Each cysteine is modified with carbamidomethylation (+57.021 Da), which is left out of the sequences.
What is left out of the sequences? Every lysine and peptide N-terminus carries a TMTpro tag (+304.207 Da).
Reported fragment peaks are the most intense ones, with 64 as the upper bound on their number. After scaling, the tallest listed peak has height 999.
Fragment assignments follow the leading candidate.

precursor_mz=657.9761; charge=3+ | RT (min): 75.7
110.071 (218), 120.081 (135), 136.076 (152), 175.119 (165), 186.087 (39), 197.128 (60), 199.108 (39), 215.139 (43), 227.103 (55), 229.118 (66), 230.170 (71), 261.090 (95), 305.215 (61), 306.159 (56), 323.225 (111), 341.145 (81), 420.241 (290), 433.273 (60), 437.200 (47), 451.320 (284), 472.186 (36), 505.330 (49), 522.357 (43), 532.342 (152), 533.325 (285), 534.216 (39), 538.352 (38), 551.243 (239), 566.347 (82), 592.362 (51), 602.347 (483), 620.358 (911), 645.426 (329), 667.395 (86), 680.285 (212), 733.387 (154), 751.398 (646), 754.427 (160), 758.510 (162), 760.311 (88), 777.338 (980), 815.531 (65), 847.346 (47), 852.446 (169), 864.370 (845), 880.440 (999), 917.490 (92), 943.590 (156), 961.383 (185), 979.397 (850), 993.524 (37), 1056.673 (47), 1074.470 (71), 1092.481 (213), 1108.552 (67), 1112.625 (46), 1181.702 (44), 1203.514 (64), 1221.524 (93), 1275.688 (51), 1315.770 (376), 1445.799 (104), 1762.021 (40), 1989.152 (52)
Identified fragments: 175.119 y1 +R | 306.159 y2 +M | 437.200 y3 +M | 551.243 y4 +N | 680.285 y5 +E | 777.338 y6 +P | 864.370 y7 +S | 979.397 y8 +D | 1092.481 y9 +I | 1221.524 y10 +E | 420.241 b1 +D | 533.325 b2 +I | 620.358 b3 +S | 751.398 b4 +M | 880.440 b5 +E | 993.524 b6 +I | 1108.552 b7 +D | 534.216 y4-NH3 | 760.311 y6-NH3 | 847.346 y7-NH3 | 961.383 y8-H2O | 1074.470 y9-H2O | 1203.514 y10-H2O | 602.347 b3-H2O | 733.387 b4-H2O | 505.330 a2 | 592.362 a3 | 852.446 a5 | 199.108 internal-PE-CO | 227.103 internal-PE | 229.118 internal-ID | 261.090 internal-ME | 341.145 internal-PEN | 472.186 internal-PENM | 305.215 whole tag
Proposed peptides:
#1 DISMEIDSPENMMR (high)
Modified residues: only the fixed ones
Formula: C74[13C]7H135N19[15N]2O29S3
Theoretical neutral mass: 1970.9072 Da
Precursor error: -0.4 ppm
Cleavages seen: 13 of 13
Neutral mass: 1970.906 Da
Order taken from the database: none

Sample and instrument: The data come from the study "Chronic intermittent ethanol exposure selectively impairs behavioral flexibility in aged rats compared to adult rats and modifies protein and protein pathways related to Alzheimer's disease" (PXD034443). Taxon: Rattus norvegicus. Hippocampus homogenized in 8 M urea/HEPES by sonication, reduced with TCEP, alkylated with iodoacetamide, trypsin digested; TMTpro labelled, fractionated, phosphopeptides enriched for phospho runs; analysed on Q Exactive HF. Sample conditions: material: hippocampus; time: young adult (8 weeks old at start); tmt mix: ethanol gavage and water gavage rats; fraction: 14. Enzymatic digestion was performed using trypsin. Acquisition was done on Q Exactive HF.